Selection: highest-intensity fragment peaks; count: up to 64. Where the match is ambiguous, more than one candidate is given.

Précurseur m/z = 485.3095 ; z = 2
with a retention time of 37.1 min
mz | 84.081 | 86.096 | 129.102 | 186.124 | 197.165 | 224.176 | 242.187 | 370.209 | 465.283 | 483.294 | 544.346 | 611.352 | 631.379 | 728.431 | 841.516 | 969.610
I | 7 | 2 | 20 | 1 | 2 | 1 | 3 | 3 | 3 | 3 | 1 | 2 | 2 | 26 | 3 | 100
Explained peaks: 544.346 y5 | 631.379 y6 | 728.431 y7 | 841.516 y8 | 242.187 b2 | 483.294 b5 | 224.176 b2-H2O | 465.283 b5-H2O | 969.610 parent | 370.209 internal PSGK | 84.081 K-NH3 immonium | 86.096 L/I immonium
Peptide call: KLPSGKNIL (confidence 0.60); else KLPSGKLQV (confidence 0.30)
Precursor neutral mass: 968.604 Da

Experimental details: The sample is from Homo sapiens. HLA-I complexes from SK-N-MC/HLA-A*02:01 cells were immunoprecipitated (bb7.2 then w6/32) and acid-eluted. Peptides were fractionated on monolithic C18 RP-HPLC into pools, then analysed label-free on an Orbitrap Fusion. Recorded for this sample: run type: fraction series; strain: SK-N-MC expressing HLA-A*02:01; material: cells; health: Ewing sarcoma; treatment: untreated; extract: HLA class I peptides (bb7.2 immunoprecipitation); fraction: 7. Protease digestion: not performed. Data were collected on Orbitrap Fusion.